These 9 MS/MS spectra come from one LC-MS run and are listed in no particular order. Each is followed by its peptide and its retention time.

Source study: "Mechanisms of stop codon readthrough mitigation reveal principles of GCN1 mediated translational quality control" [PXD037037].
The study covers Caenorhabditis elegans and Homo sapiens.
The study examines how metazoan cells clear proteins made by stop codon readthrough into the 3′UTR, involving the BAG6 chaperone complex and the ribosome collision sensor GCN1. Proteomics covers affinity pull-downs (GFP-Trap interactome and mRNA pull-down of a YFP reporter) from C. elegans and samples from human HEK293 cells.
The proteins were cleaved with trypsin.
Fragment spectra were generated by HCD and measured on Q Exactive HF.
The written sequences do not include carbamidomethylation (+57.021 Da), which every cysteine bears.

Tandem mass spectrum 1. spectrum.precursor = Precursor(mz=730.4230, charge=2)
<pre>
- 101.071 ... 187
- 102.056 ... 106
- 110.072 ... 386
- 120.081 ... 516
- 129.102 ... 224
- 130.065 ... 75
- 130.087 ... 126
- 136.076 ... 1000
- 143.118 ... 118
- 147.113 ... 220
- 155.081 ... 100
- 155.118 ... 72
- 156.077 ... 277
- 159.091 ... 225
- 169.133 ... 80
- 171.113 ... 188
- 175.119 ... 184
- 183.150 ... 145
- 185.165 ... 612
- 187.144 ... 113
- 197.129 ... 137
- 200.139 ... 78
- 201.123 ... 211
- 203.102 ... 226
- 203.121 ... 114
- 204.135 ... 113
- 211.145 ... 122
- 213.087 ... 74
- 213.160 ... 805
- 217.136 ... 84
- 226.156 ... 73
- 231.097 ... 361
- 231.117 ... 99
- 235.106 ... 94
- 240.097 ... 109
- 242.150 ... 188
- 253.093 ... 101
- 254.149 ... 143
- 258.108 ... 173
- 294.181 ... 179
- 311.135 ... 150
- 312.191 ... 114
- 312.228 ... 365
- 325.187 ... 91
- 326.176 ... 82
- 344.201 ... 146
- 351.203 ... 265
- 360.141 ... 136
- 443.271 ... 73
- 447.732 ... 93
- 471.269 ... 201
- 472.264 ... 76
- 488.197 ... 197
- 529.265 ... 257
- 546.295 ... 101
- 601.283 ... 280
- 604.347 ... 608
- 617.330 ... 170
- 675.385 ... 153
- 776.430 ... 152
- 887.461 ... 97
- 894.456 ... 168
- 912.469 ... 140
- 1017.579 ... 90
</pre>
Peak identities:
m/z 147.11: y1
m/z 204.14: y2
m/z 351.20: y3
m/z 604.35: y6
m/z 675.39: y7
m/z 776.43: y8
m/z 1017.58: y10
m/z 213.16: b2
m/z 312.23: b3
m/z 443.27: b4
m/z 129.10: y1-H2O
m/z 130.09: y1-NH3
m/z 887.46: y9-NH3
m/z 185.17: a2
m/z 254.15: int. PGV
m/z 325.19: int. APGV
m/z 344.20: int. IVM
m/z 101.07: immonium Q
m/z 120.08: immonium F
Top hit: VIVMLQTAPGVFGK
Confidence in the match: 99%
Also possible: none close
RT: 140.2 min

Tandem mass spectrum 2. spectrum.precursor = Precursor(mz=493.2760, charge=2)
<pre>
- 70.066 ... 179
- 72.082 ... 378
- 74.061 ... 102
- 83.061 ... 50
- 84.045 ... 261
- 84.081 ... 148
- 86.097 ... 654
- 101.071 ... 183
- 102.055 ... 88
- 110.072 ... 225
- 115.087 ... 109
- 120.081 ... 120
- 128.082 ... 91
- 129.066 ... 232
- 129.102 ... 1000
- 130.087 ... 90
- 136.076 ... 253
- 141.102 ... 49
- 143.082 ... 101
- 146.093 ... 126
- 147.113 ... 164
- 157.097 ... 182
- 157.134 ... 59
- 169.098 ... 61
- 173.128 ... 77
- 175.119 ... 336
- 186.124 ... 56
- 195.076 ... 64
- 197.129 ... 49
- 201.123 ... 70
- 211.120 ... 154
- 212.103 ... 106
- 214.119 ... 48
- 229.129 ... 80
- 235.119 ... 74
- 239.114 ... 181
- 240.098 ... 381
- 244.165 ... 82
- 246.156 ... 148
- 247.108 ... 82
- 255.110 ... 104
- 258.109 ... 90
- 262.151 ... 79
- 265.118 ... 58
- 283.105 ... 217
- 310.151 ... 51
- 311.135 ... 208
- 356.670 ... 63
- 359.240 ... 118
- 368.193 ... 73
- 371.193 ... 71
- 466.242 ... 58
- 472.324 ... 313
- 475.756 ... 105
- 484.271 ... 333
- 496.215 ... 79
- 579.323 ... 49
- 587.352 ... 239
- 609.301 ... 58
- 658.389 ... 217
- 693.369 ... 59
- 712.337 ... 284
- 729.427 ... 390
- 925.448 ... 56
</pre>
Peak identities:
m/z 175.12: y1
m/z 246.16: y2
m/z 359.24: y3
m/z 472.32: y4
m/z 587.35: y5
m/z 658.39: y6
m/z 729.43: y7
m/z 239.11: b2-H2O
m/z 240.10: b2-NH3
m/z 310.15: b3-H2O
m/z 311.14: b3-NH3
m/z 496.22: b5-H2O
m/z 609.30: b6-H2O
m/z 101.07: a1
m/z 229.13: a2
m/z 484.27: parent-H2O(2+)
m/z 258.11: int. AAD
m/z 371.19: int. AADL
m/z 84.05: immonium Q-NH3
m/z 86.10: immonium L/I
Top hit: QQAADLIAR
Confidence in the match: 99%
Also possible: none close
RT: 51.0 min

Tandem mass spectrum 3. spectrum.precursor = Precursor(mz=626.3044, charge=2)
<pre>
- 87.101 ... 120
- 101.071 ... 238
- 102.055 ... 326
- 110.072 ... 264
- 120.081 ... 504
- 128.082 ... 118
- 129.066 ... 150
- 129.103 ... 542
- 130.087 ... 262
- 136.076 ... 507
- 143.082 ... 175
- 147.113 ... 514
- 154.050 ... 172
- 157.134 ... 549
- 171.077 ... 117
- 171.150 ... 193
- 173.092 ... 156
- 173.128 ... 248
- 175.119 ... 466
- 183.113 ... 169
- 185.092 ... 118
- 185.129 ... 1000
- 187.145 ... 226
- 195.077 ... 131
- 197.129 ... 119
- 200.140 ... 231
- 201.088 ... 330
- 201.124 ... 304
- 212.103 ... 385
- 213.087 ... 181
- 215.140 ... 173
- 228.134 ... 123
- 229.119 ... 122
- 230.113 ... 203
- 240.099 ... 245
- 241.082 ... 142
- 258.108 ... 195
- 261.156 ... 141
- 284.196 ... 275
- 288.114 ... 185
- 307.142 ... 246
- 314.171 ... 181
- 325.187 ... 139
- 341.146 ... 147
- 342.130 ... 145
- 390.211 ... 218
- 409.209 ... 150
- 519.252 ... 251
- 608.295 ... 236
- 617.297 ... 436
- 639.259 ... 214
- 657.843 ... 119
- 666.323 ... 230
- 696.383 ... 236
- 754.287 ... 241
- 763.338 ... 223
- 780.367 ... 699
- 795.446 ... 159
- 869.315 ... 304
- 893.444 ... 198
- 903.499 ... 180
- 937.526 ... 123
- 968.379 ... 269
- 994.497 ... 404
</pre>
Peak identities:
m/z 175.12: y1
m/z 390.21: y3
m/z 519.25: y4
m/z 666.32: y5
m/z 780.37: y6
m/z 893.44: y7
m/z 994.50: y8
m/z 258.11: b2
m/z 763.34: y6-NH3
m/z 240.10: b2-H2O
m/z 241.08: b2-NH3
m/z 341.15: b3-H2O
m/z 342.13: b3-NH3
m/z 101.07: a1
m/z 230.11: a2
m/z 617.30: parent-H2O(2+)
m/z 102.06: immonium E
m/z 120.08: immonium F
Top hit: QETINFETNR
Confidence in the match: 99%
Also possible: none close
RT: 61.6 min

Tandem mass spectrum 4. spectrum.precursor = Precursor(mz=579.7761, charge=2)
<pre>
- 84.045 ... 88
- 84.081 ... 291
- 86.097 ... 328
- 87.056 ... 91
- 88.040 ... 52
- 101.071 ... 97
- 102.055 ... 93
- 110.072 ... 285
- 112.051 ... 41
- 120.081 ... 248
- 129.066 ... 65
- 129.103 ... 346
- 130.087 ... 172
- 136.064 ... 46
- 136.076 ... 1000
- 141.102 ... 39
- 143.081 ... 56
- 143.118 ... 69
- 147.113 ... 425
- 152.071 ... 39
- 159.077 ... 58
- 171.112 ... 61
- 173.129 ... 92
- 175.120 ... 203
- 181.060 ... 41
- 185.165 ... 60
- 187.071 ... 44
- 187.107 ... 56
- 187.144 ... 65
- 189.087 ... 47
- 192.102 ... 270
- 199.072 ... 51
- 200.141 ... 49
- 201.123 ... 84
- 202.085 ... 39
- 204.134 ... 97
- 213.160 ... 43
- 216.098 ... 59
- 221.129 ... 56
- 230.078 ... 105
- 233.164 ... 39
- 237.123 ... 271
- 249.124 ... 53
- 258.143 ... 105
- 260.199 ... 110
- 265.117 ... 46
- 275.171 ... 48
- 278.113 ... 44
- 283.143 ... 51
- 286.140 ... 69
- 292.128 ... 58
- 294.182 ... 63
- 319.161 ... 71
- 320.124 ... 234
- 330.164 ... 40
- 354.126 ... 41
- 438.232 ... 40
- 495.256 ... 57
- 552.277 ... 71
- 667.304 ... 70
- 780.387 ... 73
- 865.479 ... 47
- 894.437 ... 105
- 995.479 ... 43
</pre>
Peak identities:
m/z 147.11: y1
m/z 275.17: y2
m/z 438.23: y3
m/z 552.28: y4
m/z 667.30: y5
m/z 780.39: y6
m/z 894.44: y7
m/z 995.48: y8
m/z 265.12: b2
m/z 129.10: y1-H2O
m/z 130.09: y1-NH3
m/z 258.14: y2-NH3
m/z 237.12: a2
m/z 84.05: immonium Q-NH3
m/z 84.08: immonium K-NH3
m/z 86.10: immonium L/I
m/z 87.06: immonium N
m/z 88.04: immonium D
m/z 101.07: immonium Q
m/z 136.08: immonium Y
Top hit: YTNLDNYQK
Confidence in the match: 99%
Also possible: none close
RT: 40.5 min

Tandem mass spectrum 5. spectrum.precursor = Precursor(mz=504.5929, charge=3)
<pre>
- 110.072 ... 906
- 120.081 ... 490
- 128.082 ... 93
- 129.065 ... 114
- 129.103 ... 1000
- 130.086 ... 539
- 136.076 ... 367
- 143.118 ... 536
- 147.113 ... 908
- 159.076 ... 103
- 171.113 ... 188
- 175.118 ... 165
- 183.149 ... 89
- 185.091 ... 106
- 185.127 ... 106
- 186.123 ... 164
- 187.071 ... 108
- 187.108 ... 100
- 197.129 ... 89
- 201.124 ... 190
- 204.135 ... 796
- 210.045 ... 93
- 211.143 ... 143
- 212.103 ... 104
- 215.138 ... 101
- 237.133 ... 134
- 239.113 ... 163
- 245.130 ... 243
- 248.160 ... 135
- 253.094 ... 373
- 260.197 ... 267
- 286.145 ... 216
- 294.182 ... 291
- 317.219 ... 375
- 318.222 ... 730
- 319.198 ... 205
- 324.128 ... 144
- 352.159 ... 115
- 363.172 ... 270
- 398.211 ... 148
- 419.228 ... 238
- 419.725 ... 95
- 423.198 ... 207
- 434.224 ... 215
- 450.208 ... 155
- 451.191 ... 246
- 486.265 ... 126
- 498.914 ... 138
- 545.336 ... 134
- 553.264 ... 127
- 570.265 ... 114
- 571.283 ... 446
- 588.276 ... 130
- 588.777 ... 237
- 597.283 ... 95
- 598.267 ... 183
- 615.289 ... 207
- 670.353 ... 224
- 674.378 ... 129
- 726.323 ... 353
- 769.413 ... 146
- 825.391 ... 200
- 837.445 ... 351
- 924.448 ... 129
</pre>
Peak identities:
m/z 147.11: y1
m/z 248.16: y2
m/z 319.20: y3
m/z 434.22: y4
m/z 571.28: y5
m/z 286.15: y5(2+)
m/z 670.35: y6
m/z 769.41: y7
m/z 615.29: b5
m/z 597.28: b10(2+)
m/z 129.10: y1-H2O
m/z 130.09: y1-NH3
m/z 212.10: b2-H2O
m/z 450.21: b4-H2O
m/z 451.19: b4-NH3
m/z 598.27: b5-NH3
m/z 726.32: b6-NH3
m/z 363.17: b6-H2O(2+)
m/z 825.39: b7-NH3
m/z 924.45: b8-NH3
m/z 588.78: b10-NH3(2+)
m/z 498.91: parent-NH3(3+)
m/z 159.08: int. DA-CO
m/z 187.07: int. DA
m/z 237.13: int. VH
m/z 239.11: int. TH
m/z 253.09: int. HD
m/z 324.13: int. HDA
m/z 352.16: int. VHD
m/z 423.20: int. VHDA
m/z 110.07: immonium H
m/z 120.08: immonium F
Top hit: QTTHFQVVHDATK
Confidence in the match: 99%
Also possible: none close
RT: 32.7 min

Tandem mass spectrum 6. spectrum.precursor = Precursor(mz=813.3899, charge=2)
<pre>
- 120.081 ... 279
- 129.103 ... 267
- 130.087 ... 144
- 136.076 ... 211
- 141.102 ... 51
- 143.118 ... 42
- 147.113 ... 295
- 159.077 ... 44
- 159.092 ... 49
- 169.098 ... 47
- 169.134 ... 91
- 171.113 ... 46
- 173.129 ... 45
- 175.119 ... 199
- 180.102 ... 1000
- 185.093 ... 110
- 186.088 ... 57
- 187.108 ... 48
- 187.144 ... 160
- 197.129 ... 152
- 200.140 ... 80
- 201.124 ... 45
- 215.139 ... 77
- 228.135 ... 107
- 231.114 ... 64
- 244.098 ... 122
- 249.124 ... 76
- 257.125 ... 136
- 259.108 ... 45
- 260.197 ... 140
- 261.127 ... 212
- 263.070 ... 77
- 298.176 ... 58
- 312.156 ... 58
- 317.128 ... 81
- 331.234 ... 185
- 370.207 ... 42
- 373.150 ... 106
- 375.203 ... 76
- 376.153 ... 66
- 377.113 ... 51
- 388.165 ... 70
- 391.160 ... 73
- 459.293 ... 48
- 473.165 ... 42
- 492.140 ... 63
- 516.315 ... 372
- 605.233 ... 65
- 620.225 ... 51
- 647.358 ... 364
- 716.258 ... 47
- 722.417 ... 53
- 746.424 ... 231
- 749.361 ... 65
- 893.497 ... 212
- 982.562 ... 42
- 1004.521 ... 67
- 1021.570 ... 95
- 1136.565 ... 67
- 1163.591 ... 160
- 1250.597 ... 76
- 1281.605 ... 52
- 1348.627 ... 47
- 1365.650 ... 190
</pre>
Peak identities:
m/z 147.11: y1
m/z 260.20: y2
m/z 331.23: y3
m/z 459.29: y4
m/z 516.32: y5
m/z 647.36: y6
m/z 746.42: y7
m/z 893.50: y8
m/z 1365.65: y12
m/z 261.13: b2
m/z 376.15: b3
m/z 129.10: y1-H2O
m/z 130.09: y1-NH3
m/z 1004.52: y9-NH3
m/z 1348.63: y12-NH3
m/z 197.13: b2-CH4SO
m/z 312.16: b3-CH4SO
m/z 473.17: b4-NH3
m/z 716.26: b6-NH3
m/z 186.09: int. GQ
m/z 257.13: int. GQA
m/z 263.07: int. M[Oxidation]D
m/z 317.13: int. MGQ
m/z 370.21: int. GQAL
m/z 375.20: int. QFV
m/z 377.11: int. M[Oxidation]DN
m/z 388.17: int. MGQA
m/z 391.16: int. DQF
m/z 492.14: int. M[Oxidation]DND
m/z 120.08: immonium F
Top hit: LM[Oxidation]DNDQFVMGQALK
Confidence in the match: 99%
Also possible: none close
RT: 104.0 min

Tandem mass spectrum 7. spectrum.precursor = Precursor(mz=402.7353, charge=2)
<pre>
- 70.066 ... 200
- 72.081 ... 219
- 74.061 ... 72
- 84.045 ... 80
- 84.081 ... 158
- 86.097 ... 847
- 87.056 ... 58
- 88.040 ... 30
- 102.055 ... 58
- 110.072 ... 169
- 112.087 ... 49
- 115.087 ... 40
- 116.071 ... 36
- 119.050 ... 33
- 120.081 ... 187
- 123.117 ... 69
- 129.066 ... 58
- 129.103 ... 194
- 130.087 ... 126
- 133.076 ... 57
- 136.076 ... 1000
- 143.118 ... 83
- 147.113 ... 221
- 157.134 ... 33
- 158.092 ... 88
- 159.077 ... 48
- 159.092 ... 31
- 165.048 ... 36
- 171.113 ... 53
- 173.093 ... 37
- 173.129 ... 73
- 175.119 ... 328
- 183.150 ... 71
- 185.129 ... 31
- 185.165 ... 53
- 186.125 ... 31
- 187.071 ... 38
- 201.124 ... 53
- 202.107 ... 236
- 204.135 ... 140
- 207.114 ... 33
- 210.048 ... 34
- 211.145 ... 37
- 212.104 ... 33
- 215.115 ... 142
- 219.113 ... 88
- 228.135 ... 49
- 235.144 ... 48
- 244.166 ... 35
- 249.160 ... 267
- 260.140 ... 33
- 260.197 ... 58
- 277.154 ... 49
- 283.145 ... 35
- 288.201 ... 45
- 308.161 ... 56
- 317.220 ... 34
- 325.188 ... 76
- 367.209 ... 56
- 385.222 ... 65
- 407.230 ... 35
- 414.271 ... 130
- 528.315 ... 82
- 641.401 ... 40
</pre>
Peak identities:
m/z 147.11: y1
m/z 204.14: y2
m/z 317.22: y3
m/z 414.27: y4
m/z 528.32: y5
m/z 641.40: y6
m/z 277.15: b2
m/z 129.10: y1-H2O
m/z 130.09: y1-NH3
m/z 186.13: y2-H2O
m/z 249.16: a2
m/z 143.12: int. IG-CO
m/z 171.11: int. IG
m/z 183.15: int. PI-CO
m/z 211.15: int. PI
m/z 212.10: int. NP
m/z 228.14: int. LN
m/z 325.19: int. LNP
m/z 70.07: immonium P
m/z 84.08: immonium K-NH3
m/z 86.10: immonium L/I
m/z 87.06: immonium N
m/z 136.08: immonium Y
Top hit: YLNPIGK
Confidence in the match: 99%
Also possible: none close
RT: 57.1 min

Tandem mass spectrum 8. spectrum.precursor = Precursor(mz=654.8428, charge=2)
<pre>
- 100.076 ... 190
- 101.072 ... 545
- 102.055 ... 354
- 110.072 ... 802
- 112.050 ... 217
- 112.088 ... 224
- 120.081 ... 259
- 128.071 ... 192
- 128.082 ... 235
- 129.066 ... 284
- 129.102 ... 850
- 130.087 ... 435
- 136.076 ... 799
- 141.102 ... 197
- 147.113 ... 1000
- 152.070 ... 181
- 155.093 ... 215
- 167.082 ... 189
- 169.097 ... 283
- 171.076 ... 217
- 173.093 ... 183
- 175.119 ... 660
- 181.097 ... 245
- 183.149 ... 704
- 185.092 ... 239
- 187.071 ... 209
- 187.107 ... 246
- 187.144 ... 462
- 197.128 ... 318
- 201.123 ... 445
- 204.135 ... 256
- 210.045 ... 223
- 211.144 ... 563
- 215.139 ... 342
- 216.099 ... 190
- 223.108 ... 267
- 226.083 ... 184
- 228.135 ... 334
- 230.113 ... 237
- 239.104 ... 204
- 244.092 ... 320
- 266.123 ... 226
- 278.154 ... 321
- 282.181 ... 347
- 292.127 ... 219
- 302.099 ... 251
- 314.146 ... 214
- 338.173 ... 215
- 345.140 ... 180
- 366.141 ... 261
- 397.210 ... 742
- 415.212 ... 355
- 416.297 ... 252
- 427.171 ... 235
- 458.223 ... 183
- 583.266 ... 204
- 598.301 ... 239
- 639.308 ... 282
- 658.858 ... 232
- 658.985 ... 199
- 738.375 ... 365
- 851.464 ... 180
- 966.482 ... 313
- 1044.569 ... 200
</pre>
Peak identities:
m/z 147.11: y1
m/z 278.15: y2
m/z 415.21: y3
m/z 639.31: y5
m/z 738.38: y6
m/z 851.46: y7
m/z 966.48: y8
m/z 598.30: y10(2+)
m/z 215.14: b2
m/z 458.22: b4
m/z 129.10: y1-H2O
m/z 130.09: y1-NH3
m/z 197.13: b2-H2O
m/z 187.14: a2
m/z 345.14: int. TQD
m/z 101.07: immonium Q
m/z 110.07: immonium H
Top hit: LTQDIVSHHMK
Confidence in the match: 99%
Also possible: none close
RT: 37.9 min

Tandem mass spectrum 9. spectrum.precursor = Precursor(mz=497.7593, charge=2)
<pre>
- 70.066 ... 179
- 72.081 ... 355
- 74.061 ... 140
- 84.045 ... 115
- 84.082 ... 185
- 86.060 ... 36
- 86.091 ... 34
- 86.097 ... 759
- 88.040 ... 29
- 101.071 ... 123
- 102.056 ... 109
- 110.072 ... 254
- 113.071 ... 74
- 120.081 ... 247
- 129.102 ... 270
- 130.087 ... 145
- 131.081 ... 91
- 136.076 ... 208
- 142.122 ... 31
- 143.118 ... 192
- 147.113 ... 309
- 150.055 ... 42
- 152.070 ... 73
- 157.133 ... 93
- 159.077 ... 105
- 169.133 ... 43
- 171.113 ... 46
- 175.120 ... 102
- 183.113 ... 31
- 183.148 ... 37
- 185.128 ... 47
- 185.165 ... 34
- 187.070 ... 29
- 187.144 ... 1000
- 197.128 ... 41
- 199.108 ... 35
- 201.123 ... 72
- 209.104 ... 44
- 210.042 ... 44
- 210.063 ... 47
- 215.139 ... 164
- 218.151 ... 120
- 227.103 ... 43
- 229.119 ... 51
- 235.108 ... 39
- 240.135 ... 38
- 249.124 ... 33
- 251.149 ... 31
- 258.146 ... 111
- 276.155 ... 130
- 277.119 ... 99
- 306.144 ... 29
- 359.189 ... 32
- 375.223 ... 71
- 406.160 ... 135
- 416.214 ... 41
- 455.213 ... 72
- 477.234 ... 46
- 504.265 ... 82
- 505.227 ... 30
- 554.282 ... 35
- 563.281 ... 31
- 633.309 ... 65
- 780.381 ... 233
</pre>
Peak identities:
m/z 147.11: y1
m/z 276.16: y2
m/z 375.22: y3
m/z 504.27: y4
m/z 633.31: y5
m/z 780.38: y6
m/z 215.14: b2
m/z 129.10: y1-H2O
m/z 130.09: y1-NH3
m/z 258.15: y2-H2O
m/z 197.13: b2-H2O
m/z 74.06: a1
m/z 187.14: a2
m/z 201.12: int. EV-CO
m/z 229.12: int. EV
m/z 249.12: int. FE-CO
m/z 277.12: int. FE
m/z 406.16: int. FEE
m/z 505.23: int. FEEV
m/z 72.08: immonium V
m/z 84.05: immonium E-H2O
m/z 84.08: immonium K-NH3
m/z 86.10: immonium L/I
m/z 102.06: immonium E
m/z 120.08: immonium F
Top hit: TLFEEVEK
Confidence in the match: 99%
Also possible: none close
RT: 78.2 min